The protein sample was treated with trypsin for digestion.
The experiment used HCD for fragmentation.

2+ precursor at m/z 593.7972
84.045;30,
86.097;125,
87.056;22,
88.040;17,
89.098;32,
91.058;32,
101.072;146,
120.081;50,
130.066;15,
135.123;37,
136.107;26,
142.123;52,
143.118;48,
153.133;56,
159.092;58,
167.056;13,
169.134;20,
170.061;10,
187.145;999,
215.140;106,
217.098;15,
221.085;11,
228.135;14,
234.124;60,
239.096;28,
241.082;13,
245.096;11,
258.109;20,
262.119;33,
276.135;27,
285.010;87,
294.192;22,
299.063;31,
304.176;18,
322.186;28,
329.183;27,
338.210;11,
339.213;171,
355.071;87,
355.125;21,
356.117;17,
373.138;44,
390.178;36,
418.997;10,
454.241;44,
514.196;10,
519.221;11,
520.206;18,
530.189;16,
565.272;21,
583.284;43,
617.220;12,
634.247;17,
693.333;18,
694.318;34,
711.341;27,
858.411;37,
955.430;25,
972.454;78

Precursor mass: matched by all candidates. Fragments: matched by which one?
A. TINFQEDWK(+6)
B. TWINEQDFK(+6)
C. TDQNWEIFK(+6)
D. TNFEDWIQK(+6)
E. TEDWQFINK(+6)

Answer A: TINFQEDWK(+6). Matching b and y ions: 9 for A, 1 for B, 1 for C, 1 for D and 1 for E.

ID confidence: secure
Fragment annotation: 84.045 E-18 immonium, 86.097 L/I immonium, 87.056 N immonium, 88.040 D immonium, 101.072 Q immonium, 120.081 F immonium, 135.123 y1-18, 136.107 y1-17, 153.133 y1, 159.092 W immonium, 187.145 a2, 215.140 b2, 228.135 int. IN, 234.124 int. NF-28, 258.109 int. QE, 262.119 int. NF, 276.135 int. FQ, 322.186 y2-17, 329.183 b3, 339.213 y2, 355.125 int. QED-18, 373.138 int. QED, 390.178 int. NFQ, 454.241 y3, 519.221 int. NFQE, 520.206 int. FQED, 565.272 y4-18, 583.284 y4, 693.333 y5-18, 694.318 y5-17, 711.341 y5, 858.411 y6, 955.430 y7-17, 972.454 y7